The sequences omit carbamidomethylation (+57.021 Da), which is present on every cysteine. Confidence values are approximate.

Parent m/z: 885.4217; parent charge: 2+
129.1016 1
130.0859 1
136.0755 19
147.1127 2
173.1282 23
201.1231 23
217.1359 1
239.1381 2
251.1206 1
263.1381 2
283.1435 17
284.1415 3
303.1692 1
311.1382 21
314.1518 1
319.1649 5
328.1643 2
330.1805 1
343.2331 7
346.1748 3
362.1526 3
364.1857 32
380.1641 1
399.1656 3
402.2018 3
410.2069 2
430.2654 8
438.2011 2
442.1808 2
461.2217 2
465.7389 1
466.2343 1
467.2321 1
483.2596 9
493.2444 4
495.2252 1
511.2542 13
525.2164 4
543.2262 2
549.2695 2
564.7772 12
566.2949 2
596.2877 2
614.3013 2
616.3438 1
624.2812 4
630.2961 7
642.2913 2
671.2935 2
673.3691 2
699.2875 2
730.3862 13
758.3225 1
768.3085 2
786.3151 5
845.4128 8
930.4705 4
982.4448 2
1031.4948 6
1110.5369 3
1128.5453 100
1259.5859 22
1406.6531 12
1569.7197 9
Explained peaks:
- y1+, 147.1127
- y3+, 343.2331
- y4+, 430.2654
- y5+, 616.3438
- y6+, 673.3691
- y7+, 730.3862
- y8+, 845.4128
- y9+, 1031.4948
- y10+, 1128.5453
- y10++, 564.7772
- y11+, 1259.5859
- y11++, 630.2961
- y12+, 1406.6531
- y13+, 1569.7197
- b2+, 201.1231
- b3+, 364.1857
- b4+, 511.2542
- b5+, 642.2913
- y1-H2O+, 129.1016
- y1-NH3+, 130.0859
- y10-H2O+, 1110.5369
- b3-H2O+, 346.1748
- b4-H2O+, 493.2444
- b5-H2O+, 624.2812
- a2+, 173.1282
- a4+, 483.2596
- a5+, 614.3013
- internal-VY, 263.1381
- internal-YF-CO, 283.1435
- internal-PW, 284.1415
- internal-YF, 311.1382
- internal-PWN(deam), 399.1656
- internal-VYF, 410.2069
- internal-YFM, 442.1808
- internal-PWN(deam)GGW, 699.2875
- imm(Y), 136.0755
Assignment: TVYFMPWN(deam)GGWSPVK (prob. 0.99)
Molecular formula: C86H116N18O21S; Calculated mass: 1768.8283 Da; Share of listed intensity explained: 88%; Cleavages seen: 12 of 14; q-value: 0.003

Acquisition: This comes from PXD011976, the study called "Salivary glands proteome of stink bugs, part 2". Species: Nezara viridula. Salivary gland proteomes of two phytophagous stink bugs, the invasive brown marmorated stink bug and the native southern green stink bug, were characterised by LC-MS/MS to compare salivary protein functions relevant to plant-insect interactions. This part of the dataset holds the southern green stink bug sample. The sample: material: salivary glands; sex and stage: mature female; extract: soluble protein extract, trypsin digest. Protein digestion was performed with trypsin. Measured on Q Exactive Plus.